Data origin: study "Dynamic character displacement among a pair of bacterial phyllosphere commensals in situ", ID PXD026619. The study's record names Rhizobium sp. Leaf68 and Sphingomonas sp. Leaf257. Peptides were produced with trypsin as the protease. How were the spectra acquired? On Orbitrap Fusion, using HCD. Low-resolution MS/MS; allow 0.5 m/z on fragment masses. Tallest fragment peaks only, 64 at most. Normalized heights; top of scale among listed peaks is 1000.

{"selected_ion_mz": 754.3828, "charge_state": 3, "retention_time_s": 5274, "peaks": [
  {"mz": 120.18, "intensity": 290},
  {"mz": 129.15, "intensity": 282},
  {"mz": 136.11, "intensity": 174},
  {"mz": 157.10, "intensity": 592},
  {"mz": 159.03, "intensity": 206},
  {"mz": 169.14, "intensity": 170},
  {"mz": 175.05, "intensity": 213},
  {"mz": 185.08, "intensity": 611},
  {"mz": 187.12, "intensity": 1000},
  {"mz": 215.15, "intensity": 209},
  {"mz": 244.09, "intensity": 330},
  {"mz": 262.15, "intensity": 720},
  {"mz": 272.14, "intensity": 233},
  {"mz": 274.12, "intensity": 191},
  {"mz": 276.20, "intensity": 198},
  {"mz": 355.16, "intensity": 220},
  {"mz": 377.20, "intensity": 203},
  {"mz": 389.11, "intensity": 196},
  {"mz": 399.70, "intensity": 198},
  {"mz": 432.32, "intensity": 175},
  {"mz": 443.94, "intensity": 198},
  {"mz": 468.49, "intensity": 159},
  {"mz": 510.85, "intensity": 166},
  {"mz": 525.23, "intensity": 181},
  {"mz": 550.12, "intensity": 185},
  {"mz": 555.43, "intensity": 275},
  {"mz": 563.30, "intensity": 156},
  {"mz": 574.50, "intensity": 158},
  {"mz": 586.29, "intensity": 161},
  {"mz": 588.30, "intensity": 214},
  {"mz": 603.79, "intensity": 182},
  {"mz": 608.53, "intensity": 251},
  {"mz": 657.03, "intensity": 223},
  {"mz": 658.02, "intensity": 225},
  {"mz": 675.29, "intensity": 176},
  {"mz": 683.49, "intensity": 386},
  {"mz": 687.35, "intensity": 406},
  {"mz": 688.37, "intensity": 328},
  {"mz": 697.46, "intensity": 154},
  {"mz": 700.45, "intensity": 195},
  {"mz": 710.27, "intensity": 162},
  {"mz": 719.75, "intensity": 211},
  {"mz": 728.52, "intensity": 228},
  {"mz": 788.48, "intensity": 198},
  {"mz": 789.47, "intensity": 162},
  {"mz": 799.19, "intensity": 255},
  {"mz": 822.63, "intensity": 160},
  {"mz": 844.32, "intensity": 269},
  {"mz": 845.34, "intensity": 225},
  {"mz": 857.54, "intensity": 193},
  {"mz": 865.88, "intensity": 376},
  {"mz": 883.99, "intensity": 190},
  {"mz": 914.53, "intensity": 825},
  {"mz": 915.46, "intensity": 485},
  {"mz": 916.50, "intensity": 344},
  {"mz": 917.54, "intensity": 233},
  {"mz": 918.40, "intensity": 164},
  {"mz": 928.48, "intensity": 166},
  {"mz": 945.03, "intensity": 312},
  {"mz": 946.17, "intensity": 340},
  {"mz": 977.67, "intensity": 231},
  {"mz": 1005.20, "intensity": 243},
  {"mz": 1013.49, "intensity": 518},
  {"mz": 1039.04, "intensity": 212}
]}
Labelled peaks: 175.05 (y1), 262.15 (y2), 377.20 (y3), 687.35 (y5), 914.53 (y8), 1013.49 (y9), 728.52 (y12++), 865.88 (y15++), 945.03 (y17++), 1039.04 (y19++), 185.08 (b2), 272.14 (b3), 187.12 (b4++), 588.30 (b7), 355.16 (b4-H2O), 244.09 (a3), 157.10 (a2 or y1-H2O), 857.54 (y7 or y15-NH3++), 120.18 (immonium F), 136.11 (immonium Y), 159.03 (immonium W), 915.46 (y8 isotope)
Suggested sequence: LASTGTGAFKWQVGGIYFDSR (prob. 99%)
Modified residues: none
Molecular formula: C104H153N27O30
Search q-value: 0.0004
Source protein: TonB-dependent receptor (HKX05_15570, A0A7Y7USK9)
Precursor neutral mass: 2260.127 Da
Residues whose order the peaks leave open: L1-A2, G5-T6, A8-F9, K10-Q12, G14-I16, Y17-F18